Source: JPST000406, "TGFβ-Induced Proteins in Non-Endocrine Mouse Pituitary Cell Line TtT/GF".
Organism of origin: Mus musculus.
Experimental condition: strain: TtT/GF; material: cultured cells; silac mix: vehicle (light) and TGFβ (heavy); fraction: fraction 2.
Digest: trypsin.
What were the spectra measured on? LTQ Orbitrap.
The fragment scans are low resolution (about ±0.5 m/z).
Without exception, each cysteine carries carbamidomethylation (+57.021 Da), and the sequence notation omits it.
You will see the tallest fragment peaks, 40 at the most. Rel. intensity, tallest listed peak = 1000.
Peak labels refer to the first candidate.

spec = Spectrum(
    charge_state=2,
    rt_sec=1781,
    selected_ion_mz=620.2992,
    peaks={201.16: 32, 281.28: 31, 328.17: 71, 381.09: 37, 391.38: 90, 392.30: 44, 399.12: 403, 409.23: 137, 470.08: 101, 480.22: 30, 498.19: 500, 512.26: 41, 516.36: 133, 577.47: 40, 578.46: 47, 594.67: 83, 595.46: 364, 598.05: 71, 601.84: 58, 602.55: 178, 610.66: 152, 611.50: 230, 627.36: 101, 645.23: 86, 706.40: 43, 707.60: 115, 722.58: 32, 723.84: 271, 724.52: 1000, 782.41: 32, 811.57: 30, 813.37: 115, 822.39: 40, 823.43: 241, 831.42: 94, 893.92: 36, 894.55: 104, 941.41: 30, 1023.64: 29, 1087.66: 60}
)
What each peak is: 281.28 is y2 +QK(+6.02), 409.23 is y3 +Q, 595.46 is y4 +W, 724.52 is y5 +E, 823.43 is y6 +V, 894.55 is y7 +A, 1023.64 is y8 +E, 512.26 is y8²⁺, 516.36 is b5, 645.23 is b6 +E, 831.42 is b7 +W, 1087.66 is b9 +QQ, 391.38 is y3-H2O, 577.47 is y4-H2O, 578.46 is y4-NH3, 706.40 is y5-H2O, 328.17 is b3-H2O, 399.12 is b4-H2O, 498.19 is b5-H2O, 627.36 is b6-H2O, 813.37 is b7-H2O, 941.41 is b8-H2O, 611.50 is parent-H2O²⁺
Proposed sequence: ESEAVEWQQK(+6.02)
Confidence: 0.99
Modified residues: a heavy SILAC label on K10; Molecular formula: C47[13C]6H80N14O20; Calculated mass: 1238.5875 Da; Intensity explained: 75%; Bond coverage: 8 of 9; Taxon: Mus musculus; Precursor neutral mass: 1238.584 Da; Residues the ladder does not order: E1-S2